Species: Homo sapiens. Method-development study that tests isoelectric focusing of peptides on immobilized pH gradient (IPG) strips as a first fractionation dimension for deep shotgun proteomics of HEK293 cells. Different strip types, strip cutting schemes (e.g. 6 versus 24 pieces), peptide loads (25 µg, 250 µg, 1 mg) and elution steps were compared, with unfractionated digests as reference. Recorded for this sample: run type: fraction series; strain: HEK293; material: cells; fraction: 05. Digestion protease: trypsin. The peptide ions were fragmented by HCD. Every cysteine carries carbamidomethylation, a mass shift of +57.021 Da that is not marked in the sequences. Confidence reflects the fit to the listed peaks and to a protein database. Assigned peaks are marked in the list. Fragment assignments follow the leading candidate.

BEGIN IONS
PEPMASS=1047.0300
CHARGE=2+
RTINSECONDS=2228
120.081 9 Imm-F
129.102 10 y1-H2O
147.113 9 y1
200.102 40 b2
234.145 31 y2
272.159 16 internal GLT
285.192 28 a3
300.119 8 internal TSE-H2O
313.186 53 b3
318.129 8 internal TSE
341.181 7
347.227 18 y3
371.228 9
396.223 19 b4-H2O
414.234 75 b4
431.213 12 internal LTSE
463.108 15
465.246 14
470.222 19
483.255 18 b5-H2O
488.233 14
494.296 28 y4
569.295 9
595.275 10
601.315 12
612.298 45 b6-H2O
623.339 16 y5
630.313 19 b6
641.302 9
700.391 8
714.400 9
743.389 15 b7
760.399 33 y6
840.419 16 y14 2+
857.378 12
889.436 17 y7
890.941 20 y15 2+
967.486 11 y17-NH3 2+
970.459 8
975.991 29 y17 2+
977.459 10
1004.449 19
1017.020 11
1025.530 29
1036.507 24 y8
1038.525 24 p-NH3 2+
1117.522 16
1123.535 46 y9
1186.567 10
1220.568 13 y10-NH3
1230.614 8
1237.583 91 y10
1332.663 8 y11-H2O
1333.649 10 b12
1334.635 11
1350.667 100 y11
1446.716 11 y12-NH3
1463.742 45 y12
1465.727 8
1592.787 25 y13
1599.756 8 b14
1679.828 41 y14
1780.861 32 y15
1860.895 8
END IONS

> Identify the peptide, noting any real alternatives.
{"(carb)-VGLTSEILNSFEHEFLSK": "99%"}

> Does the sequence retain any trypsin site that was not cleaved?
None.

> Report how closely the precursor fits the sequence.
By calculation the m/z is 1047.0311, which means an error of -1.1 ppm.